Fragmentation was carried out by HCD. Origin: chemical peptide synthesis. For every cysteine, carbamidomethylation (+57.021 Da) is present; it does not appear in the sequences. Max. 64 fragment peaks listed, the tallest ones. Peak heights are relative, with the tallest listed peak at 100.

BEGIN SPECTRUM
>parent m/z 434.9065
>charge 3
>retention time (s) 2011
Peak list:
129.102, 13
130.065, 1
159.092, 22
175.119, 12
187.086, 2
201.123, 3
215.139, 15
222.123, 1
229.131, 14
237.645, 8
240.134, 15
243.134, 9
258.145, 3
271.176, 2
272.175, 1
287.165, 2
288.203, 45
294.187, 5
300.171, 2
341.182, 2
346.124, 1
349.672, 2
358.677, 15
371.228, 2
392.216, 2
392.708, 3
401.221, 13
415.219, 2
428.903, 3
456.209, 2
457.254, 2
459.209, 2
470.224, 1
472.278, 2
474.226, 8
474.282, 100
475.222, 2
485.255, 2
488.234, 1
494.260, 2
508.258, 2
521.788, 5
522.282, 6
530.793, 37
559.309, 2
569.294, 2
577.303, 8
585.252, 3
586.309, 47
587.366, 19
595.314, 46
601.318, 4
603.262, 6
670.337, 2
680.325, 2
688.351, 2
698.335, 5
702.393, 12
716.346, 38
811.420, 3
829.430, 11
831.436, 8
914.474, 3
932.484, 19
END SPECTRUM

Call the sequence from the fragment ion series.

A precursor at m/z 434.9065 with charge 3+ means a neutral mass of 1301.698 Da.

Reading from the C-terminal end, the y series starts at water plus a proton (19.018):
y1 175.119: +156.101 = R
y2 288.203: +113.084 = L/I
y3 474.282: +186.079 = W
y4 587.366: +113.084 = L/I
y5 702.393: +115.027 = D
y6 831.436: +129.043 = E
y7 932.484: +101.048 = T
From the last y ion to the whole peptide (MH+): 370.22 = residues not identified by this step

From the N-terminus, the b series, with one proton (1.007) as its origin:
b2 243.134: +242.127 = a gap that could be E + L/I, or K + N
b3 371.228: +128.094 = K
b4 472.278: +101.050 = T
b5 601.318: +129.040 = E
b6 716.346: +115.028 = D
b7 829.430: +113.084 = L/I
Final b -> MH+ less water: 455.26 = residues not identified by this step

Reading, N- to C-terminus: [242.127 Da]KTEDLWLR (unresolved stretches are given as masses). L = Leu or Ile.

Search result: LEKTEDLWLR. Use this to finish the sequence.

242.127 = LE (calculated 242.127)
Peptide mass: 1301.698 Da (calculated).

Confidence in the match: confident, 99%
Labelled peaks: 159.09 = imm(W) | 175.12 = y1 | 215.14 = a2 | 229.13 = y3-NH3 2+ | 237.65 = y3 2+ | 240.13 = int(EK-H2O) | 243.13 = b2 | 258.15 = int(EK) | 271.18 = y2-NH3 | 272.18 = int(LW-CO) | 288.20 = y2 | 294.19 = y4 2+ | 300.17 = int(LW) | 346.12 = int(TED) | 349.67 = b6-H2O 2+ | 358.68 = b6 2+ | 371.23 = b3 | 415.22 = b7 2+ | 428.90 = parent-H2O 3+ | 457.25 = y3-NH3 | 459.21 = int(TEDL) | 472.28 = b4 | 474.28 = y3 | 488.23 = int(EKTE) | 508.26 = b8 2+ | 521.79 = y8-H2O 2+ | 522.28 = y8-NH3 2+ | 530.79 = y8 2+ | 586.31 = y9-H2O 2+ | 587.37 = y4 | 595.31 = y9 2+ | 601.32 = b5 | 688.35 = a6 | 698.34 = b6-H2O | 702.39 = y5 | 716.35 = b6 | 811.42 = b7-H2O | 829.43 = b7 | 831.44 = y6 | 914.47 = y7-H2O | 932.48 = y7